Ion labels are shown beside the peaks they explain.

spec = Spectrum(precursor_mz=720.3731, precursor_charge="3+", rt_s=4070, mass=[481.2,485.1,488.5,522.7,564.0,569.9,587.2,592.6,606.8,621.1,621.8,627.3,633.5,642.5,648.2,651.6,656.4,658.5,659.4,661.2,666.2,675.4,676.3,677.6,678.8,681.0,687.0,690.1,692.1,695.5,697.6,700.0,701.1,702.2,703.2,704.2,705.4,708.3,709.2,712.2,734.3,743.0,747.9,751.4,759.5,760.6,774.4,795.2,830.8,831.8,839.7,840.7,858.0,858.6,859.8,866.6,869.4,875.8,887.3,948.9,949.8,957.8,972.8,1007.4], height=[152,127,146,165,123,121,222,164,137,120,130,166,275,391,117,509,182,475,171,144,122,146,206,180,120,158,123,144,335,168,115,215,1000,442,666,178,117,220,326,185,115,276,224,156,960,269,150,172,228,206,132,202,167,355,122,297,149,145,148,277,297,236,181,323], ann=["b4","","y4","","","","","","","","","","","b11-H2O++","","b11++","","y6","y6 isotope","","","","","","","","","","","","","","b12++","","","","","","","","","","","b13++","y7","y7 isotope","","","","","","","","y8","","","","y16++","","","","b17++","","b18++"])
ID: DFFANDKYATQVTGIEIVK (confidence 99%)
Modifications: none
Molecular formula: C99H151N23O31
Calculated monoisotopic mass: 2158.0946 Da
Matched intensity: 35%
Backbone bonds with an ion: 8 of 18
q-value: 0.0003
Protein: Acyl-CoA thioesterase (SAMN02745229_02349, A0A1M5ZJQ7)

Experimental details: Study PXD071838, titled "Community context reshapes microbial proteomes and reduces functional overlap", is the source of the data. Proteolysis: trypsin. Frag. method: CID. Low-resolution MS/MS; allow 0.5 m/z on fragment masses.